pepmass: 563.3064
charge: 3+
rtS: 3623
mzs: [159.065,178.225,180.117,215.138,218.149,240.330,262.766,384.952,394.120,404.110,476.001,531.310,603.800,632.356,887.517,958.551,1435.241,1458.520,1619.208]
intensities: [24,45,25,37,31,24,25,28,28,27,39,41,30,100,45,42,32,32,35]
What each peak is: {"y2 +AK": 218.149, "y5 +AEL": 531.310, "y6 +T": 632.356, "y9 +AAI": 887.517, "y10 +A": 958.551}
Suggested sequence: VAGAGC(+57.02)TLAAAITAELAK
Probability correct: 90%
Chemical formula: C72H126N20O24S
Backbone bonds with an ion: 5 of 17
From protein: pyridoxal kinase (MSMEG_0464, A0QPP0)
Location: 214-231
Measured neutral mass: 1686.897 Da
Residues the ladder does not order: V1-L8, A10-I12, A14-L16, A17-K18

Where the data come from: Taxon: Mycolicibacterium smegmatis. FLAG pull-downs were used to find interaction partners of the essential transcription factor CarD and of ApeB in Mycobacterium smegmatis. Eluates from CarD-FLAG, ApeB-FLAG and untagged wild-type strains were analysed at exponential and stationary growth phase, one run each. Recorded for this sample: material: cells; genotype: ApeB-FLAG; treatment: anhydrotetracycline induction; dose: 10 ng/mL anhydrotetracycline; time: stationary phase (24 h); medium: Middlebrook 7H9 with 0.2% glycerol and 0.05% Tween 80; extract: anti-FLAG immunoprecipitation eluate. Digestion was done with trypsin. How were the spectra acquired? On Orbitrap Fusion Lumos, using HCD.